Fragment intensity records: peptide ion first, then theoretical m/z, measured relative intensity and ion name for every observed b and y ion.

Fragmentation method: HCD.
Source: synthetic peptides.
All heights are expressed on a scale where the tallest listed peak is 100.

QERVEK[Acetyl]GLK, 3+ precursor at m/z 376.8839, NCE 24
147.113	59	y(1)
159.113	1	y(3)^2
244.166	16	y(4)^2
260.197	14	y(2)
308.687	2	y(5)^2
317.218	100	y(3)
435.227	5	b(7)^2
436.272	29	y(7)^2
487.324	75	y(4)
491.769	23	b(8)^2
500.793	60	y(8)^2
616.366	26	y(5)
642.321	77	b(5)
715.435	3	y(6)
869.448	5	b(7)

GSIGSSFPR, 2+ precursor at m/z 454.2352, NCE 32
145.061	3	b(2)
175.119	2	y(1)
272.172	6	y(2)
315.166	1	b(4)
419.240	4	y(3)
506.272	10	y(4)
593.304	24	y(5)
650.326	100	y(6)
763.410	8	y(7)

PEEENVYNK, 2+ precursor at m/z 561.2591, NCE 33
147.113	35	y(1)
227.103	100	b(2)
261.156	73	y(2)
356.145	43	b(3)
424.219	65	y(3)
485.188	27	b(4)
523.287	12	y(4)
599.231	37	b(5)
637.330	22	y(5)
698.299	45	b(6)
766.373	27	y(6)
861.362	10	b(7)
895.416	86	y(7)
975.405	2	b(8)
1024.458	69	y(8)